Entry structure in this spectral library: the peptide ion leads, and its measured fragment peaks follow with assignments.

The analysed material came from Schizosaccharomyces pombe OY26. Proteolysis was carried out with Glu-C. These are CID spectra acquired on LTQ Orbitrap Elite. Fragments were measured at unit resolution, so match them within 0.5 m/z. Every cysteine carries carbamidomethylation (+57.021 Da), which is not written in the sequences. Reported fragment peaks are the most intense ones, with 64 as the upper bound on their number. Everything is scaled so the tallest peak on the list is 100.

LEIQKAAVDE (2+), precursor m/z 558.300
#1 760.4; 100% <y7>
#2 853.5; 87% <b8>
#3 873.5; 83% <y8>
#4 263.0; 59% <y2>
#5 632.4; 55% <y6>
#6 243.1; 52% <b2>
#7 444.7; 51%
#8 437.2; 47% <y8(2+)>
#9 854.5; 46% <b8 13C>
#10 332.1; 46%
#11 715.1; 44%
#12 501.4; 35%
#13 754.4; 34% <b7>
#14 689.4; 34%
#15 484.5; 29%
#16 215.0; 28%
#17 245.0; 26%
#18 668.0; 24%
#19 762.8; 23%
#20 614.4; 23%
#21 428.5; 22%
#22 505.2; 22%
#23 874.4; 21% <y8 13C>
#24 504.2; 21% <y5>
#25 618.2; 20%
#26 613.3; 19%
#27 526.5; 19%
#28 633.6; 18%
#29 968.5; 17% <b9>
#30 726.4; 17%
#31 612.4; 16% <b5>
#32 743.3; 16% <y7-NH3>
#33 643.2; 15%
#34 242.1; 15%
#35 888.6; 15%
#36 683.2; 14%
#37 742.4; 14%
#38 436.1; 14%
#39 755.5; 13% <b7 13C>
#40 636.3; 13%
#41 362.1; 12% <y3>
#42 485.3; 12%
#43 384.4; 12%
#44 706.7; 11%
#45 611.4; 11%
#46 471.7; 11%
#47 969.5; 11% <b9 13C>
#48 657.9; 10%
#49 684.8; 10%
#50 705.3; 10%
#51 882.6; 10%
#52 522.3; 10%
#53 356.4; 10% <b3>
#54 602.6; 10%
#55 410.2; 10%
#56 499.5; 10%
#57 184.9; 9%
#58 523.3; 9%
#59 370.1; 9%
#60 601.9; 9%
#61 655.2; 9%
#62 476.5; 9%
#63 736.7; 9%
#64 641.3; 9%
Estimated confidence: secure

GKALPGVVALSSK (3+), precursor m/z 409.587
#1 505.3; 100% <y5>
#2 623.4; 83% <b7>
#3 302.7; 82% <y6(2+)>
#4 434.3; 73% <y4>
#5 604.4; 65% <y6>
#6 312.2; 55% <b7(2+)>
#7 361.7; 43% <b8(2+)>
#8 298.2; 35%
#9 321.1; 27% <y3>
#10 370.3; 22% <b4>
#11 383.3; 22%
#12 347.8; 20%
#13 524.3; 18% <b6>
#14 508.1; 17%
#15 541.5; 17%
#16 313.0; 17%
#17 338.3; 16%
#18 624.3; 15% <b7 13C>
#19 474.8; 15%
#20 506.3; 13%
#21 453.9; 13% <b10(2+)>
#22 722.4; 13% <b8>
#23 353.2; 13%
#24 497.6; 12% <b11(2+)>
#25 439.6; 12%
#26 435.2; 10% <y4 13C>
#27 262.1; 10%
#28 474.1; 10%
#29 253.2; 10% <y5(2+)>
#30 605.4; 10% <y6 13C>
#31 373.1; 9%
#32 234.1; 9% <y2>
#33 424.3; 8%
#34 185.0; 8%
#35 429.3; 8% <y9(2+)>
#36 246.1; 8%
#37 245.1; 8%
#38 537.3; 8%
#39 538.5; 7%
#40 501.2; 7%
#41 148.0; 7%
#42 157.2; 7%
#43 171.1; 7%
#44 477.0; 6%
#45 254.2; 6%
#46 469.4; 6%
#47 356.3; 6%
#48 489.4; 6%
#49 352.3; 6%
#50 362.5; 6%
#51 375.2; 6%
#52 377.9; 6%
#53 481.4; 6%
#54 438.2; 6%
#55 365.0; 6%
#56 441.4; 5%
#57 303.4; 5%
#58 669.4; 5%
#59 539.4; 5%
#60 670.5; 5%
#61 633.5; 5%
#62 512.3; 5%
#63 494.9; 5%
#64 475.7; 5%
Estimated confidence: secure

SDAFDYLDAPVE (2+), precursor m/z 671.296
#1 643.3; 100% <y6>
#2 699.2; 62% <b6>
#3 344.1; 58% <y3>
#4 812.3; 51% <b7>
#5 998.2; 50% <b9>
#6 927.3; 44% <b8>
#7 415.1; 40% <y4>
#8 530.2; 32% <y5>
#9 1194.5; 22% <b11>
#10 806.3; 18% <y7>
#11 813.3; 14% <b7 13C>
#12 999.5; 13%
#13 536.3; 13% <b5>
#14 928.5; 13% <b8 13C>
#15 644.2; 12% <y6 13C>
#16 681.2; 12% <b6-H2O>
#17 700.2; 11% <b6 13C>
#18 1195.6; 10% <b11 13C>
#19 921.6; 7%
#20 794.1; 7%
#21 518.0; 6% <b5-H2O>
#22 635.3; 6%
#23 421.2; 6% <b4>
#24 531.4; 5%
#25 416.2; 5% <y4 13C>
#26 639.1; 5%
#27 807.4; 4% <y7 13C>
#28 345.2; 4%
#29 334.1; 4%
#30 795.4; 4%
#31 921.0; 4%
#32 758.0; 4%
#33 497.3; 3%
#34 980.3; 3% <b9-H2O>
#35 590.9; 3%
#36 613.3; 3%
#37 1176.6; 3%
#38 383.3; 3%
#39 598.3; 3%
#40 766.8; 3%
#41 600.6; 3%
#42 617.4; 3%
#43 274.2; 3% <b3>
#44 682.4; 3% <b6-H2O 13C>
#45 582.2; 3%
#46 922.6; 3%
#47 548.3; 2%
#48 496.0; 2%
#49 608.3; 2%
#50 800.6; 2%
#51 393.2; 2% <a4>
#52 627.3; 2%
#53 540.2; 2%
#54 801.9; 2%
#55 566.1; 2%
#56 365.1; 2%
#57 636.3; 2%
#58 784.7; 2%
#59 610.3; 2%
#60 981.5; 2%
#61 692.5; 2%
#62 547.6; 2%
#63 762.0; 2%
#64 512.3; 2%
Estimated confidence: secure

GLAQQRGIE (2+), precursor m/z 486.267
#1 398.8; 100%
#2 401.1; 47% <y7(2+)>
#3 824.5; 42% <b8>
#4 602.3; 38% <y5>
#5 404.1; 33%
#6 412.7; 31% <b8(2+)>
#7 801.4; 25% <y7>
#8 654.3; 22% <b6>
#9 390.2; 20%
#10 730.3; 19% <y6>
#11 147.9; 15% <y1>
#12 825.6; 14% <b8 13C>
#13 655.4; 12%
#14 356.7; 12% <y6-H2O(2+) or b7(2+)>
#15 603.3; 12% <y5 13C>
#16 392.8; 11%
#17 711.4; 11% <b7>
#18 458.2; 11% <y8(2+)>
#19 171.0; 11% <b2>
#20 421.5; 10%
#21 365.7; 10% <y6(2+)>
#22 313.8; 10%
#23 242.0; 10% <b3>
#24 395.3; 10%
#25 731.5; 9% <y6 13C>
#26 442.2; 9%
#27 569.7; 9%
#28 585.3; 8% <y5-NH3>
#29 401.8; 8%
#30 558.2; 8%
#31 457.3; 8%
#32 802.5; 7% <y7 13C>
#33 454.4; 7%
#34 456.4; 7%
#35 423.9; 7%
#36 593.0; 7%
#37 200.0; 7%
#38 459.9; 7%
#39 370.2; 7% <b4>
#40 598.9; 7%
#41 383.6; 7%
#42 546.3; 6%
#43 452.0; 6%
#44 450.0; 6%
#45 143.2; 6% <a2>
#46 434.4; 6%
#47 357.3; 6%
#48 631.8; 6%
#49 440.4; 6%
#50 413.6; 5%
#51 583.4; 5%
#52 566.2; 5%
#53 410.3; 5%
#54 713.3; 5% <y6-NH3>
#55 318.0; 5% <y3>
#56 543.2; 5%
#57 446.3; 5%
#58 382.0; 5%
#59 584.2; 5%
#60 429.6; 5%
#61 197.0; 5%
#62 453.1; 5%
#63 348.9; 5%
#64 447.6; 4%
Estimated confidence: secure